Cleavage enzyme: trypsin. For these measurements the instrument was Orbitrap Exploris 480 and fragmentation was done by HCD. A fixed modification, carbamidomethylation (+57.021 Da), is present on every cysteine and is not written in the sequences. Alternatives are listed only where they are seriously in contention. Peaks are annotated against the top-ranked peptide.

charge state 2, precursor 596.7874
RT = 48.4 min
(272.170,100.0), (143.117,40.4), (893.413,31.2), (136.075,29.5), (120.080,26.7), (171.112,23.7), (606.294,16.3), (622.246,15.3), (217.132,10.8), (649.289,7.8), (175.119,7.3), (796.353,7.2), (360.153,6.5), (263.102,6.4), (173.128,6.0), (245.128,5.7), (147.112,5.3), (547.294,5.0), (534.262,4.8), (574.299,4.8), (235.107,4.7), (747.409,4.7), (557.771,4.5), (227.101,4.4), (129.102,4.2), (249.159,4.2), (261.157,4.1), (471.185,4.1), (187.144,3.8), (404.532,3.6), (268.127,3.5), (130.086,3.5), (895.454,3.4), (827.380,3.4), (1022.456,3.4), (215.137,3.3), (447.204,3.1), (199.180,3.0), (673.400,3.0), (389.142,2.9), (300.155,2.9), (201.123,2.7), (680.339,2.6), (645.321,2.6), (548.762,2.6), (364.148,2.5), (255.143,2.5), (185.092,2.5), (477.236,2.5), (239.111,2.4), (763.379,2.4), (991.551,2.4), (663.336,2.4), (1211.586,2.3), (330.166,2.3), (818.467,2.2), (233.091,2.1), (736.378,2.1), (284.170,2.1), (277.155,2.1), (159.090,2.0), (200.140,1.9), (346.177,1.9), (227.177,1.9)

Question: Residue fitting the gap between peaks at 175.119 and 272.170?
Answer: The step is 97.051; proline (P) has residue mass 97.053 and matches it.

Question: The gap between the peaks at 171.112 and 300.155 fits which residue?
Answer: For a gap of 129.043, the match is glutamate (E), with residue mass 129.043.

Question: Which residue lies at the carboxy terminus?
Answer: Arginine, R.

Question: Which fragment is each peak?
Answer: y2 at 272.170 | a2 at 143.117 | y7 at 893.413 | imm. F at 120.080 | b2 at 171.112 | internal PFDFD at 622.246 | internal PF-28 at 217.132 | y5 at 649.289 | y1 at 175.119 | y6 at 796.353 | internal PFD at 360.153 | internal FD at 263.102 | internal PF at 245.128 | y4 at 534.262 | internal FD-28 at 235.107 | internal EP at 227.101 | y8 at 1022.456 | y7^2+ at 447.204 | b3 at 300.155 | y2-17 at 255.143

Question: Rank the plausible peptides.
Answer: GLEPFDFDPR
Posterior probability: 0.99

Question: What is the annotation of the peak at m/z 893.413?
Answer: At m/z 893.413: y7, corresponding to the last 7 residues (PFDFDPR), charge 1+.

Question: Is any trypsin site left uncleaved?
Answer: There are none.

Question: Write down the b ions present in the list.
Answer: b2 and b3.